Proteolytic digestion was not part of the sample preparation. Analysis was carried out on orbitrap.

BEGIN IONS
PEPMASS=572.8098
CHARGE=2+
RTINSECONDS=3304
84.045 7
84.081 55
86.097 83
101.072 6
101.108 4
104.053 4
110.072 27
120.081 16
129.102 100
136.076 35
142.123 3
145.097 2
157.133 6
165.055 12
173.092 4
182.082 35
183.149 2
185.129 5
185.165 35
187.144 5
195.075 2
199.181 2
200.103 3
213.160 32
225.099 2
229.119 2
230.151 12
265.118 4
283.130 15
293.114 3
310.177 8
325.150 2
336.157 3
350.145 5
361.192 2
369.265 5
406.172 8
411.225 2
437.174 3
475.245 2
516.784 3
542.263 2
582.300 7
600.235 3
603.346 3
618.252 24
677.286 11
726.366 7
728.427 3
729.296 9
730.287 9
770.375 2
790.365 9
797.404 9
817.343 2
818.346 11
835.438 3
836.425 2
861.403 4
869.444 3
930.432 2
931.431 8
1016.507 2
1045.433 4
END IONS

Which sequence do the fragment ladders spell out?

The precursor's neutral mass is 1143.605 Da, given m/z 572.8098 and charge 2+.

y ions: C-terminus first, starting mass water plus a proton (19.018):
y1 182.082: +163.064 = Y
y2 310.177: +128.095 = K
y3 411.225: +101.048 = T
y4 542.263: +131.038 = M
y6 770.375: +228.112 = a gap that could be D + L/I, or E + V, or M + P
y7 869.444: +99.069 = V
y8 1016.507: +147.063 = F
Step from the last y ion to MH+: 128.11 = K

b series, reading in from the N-terminus, initial value a proton (1.007):
b(n) 603.346: +602.339 = an open gap
b(n) 835.438: +232.092 = a gap that could be M + T
Beyond the last b ion, up to the whole peptide (MH+, less water): 291.16 = a gap that could be K + Y

Combined: KFV<gap 228.112>MTKY. These steps give only the mass of each gap.

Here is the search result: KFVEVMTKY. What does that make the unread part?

- EV: calculated 228.111, observed 228.112
Calculated mass 1143.600 Da; observed 1143.605 Da.

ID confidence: confident, 99%
Peak assignments: 84.045 -> immonium E-H2O | 84.081 -> immonium K-NH3 | 101.108 -> a1 | 104.053 -> immonium M | 120.081 -> immonium F | 136.076 -> immonium Y | 182.082 -> y1 | 310.177 -> y2 | 411.225 -> y3 | 542.263 -> y4 | 603.346 -> b5 | 770.375 -> y6 | 835.438 -> b7 | 869.444 -> y7 | 1016.507 -> y8